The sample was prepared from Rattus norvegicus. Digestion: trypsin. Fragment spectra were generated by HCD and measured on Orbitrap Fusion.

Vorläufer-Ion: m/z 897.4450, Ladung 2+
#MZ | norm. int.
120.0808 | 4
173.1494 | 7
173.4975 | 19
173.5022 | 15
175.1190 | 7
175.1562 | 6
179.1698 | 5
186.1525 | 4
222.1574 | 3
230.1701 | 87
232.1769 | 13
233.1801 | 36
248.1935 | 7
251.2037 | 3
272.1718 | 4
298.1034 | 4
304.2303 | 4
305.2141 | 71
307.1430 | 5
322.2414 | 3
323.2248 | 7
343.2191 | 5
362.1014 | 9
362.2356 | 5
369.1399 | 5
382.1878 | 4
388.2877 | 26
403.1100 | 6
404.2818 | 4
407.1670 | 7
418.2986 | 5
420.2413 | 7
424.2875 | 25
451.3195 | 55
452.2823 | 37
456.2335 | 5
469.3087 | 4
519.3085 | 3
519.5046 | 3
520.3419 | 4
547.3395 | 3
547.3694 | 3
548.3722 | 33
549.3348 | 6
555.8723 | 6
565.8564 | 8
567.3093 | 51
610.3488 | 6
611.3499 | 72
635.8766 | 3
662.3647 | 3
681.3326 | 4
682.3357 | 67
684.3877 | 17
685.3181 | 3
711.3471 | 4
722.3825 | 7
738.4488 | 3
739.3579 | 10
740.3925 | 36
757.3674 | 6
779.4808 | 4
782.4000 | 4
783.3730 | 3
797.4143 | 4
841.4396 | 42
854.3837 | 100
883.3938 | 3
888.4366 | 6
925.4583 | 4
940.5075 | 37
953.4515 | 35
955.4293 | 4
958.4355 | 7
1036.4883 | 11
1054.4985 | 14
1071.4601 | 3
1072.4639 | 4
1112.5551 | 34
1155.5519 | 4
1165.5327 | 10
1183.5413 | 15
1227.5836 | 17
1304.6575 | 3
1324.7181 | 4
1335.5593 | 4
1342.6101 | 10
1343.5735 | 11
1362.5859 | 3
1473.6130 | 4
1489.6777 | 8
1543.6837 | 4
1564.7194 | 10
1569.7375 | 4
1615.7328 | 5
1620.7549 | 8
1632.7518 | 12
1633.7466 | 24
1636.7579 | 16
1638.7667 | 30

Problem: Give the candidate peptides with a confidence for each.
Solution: (+304.21)-FDDGDVTEC(+57.02)K(+304.21)
Probability: 99%

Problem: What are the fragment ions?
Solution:
* 120.0808 = imm. F
* 305.2141 = whole tag
* 403.1100 = internal-DDGD
* 424.2875 = a1+
* 451.3195 = y1+
* 452.2823 = b1+
* 567.3093 = b2+
* 611.3499 = y2+
* 682.3357 = b3+
* 722.3825 = y3-H2O+
* 739.3579 = b4+
* 740.3925 = y3+
* 841.4396 = y4+
* 854.3837 = b5+
* 888.4366 = p-H2O++
* 925.4583 = a6+
* 940.5075 = y5+
* 953.4515 = b6+
* 1036.4883 = b7-H2O+
* 1054.4985 = b7+
* 1112.5551 = y7+
* 1155.5519 = a8+
* 1165.5327 = b8-H2O+
* 1183.5413 = b8+
* 1227.5836 = y8+
* 1342.6101 = y9+
* 1343.5735 = b9+

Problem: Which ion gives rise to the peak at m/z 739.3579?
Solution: The signal at m/z 739.3579 is annotated b4+: the first 4 residues (FDDG), charge 1+.

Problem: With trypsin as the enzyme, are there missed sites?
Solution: No site was missed.

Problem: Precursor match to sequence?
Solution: From the calculated m/z, 897.4472, an error of -2.5 ppm follows.

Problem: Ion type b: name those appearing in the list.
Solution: b1, b2, b3, b4, b5, b6, b7, b8 and b9.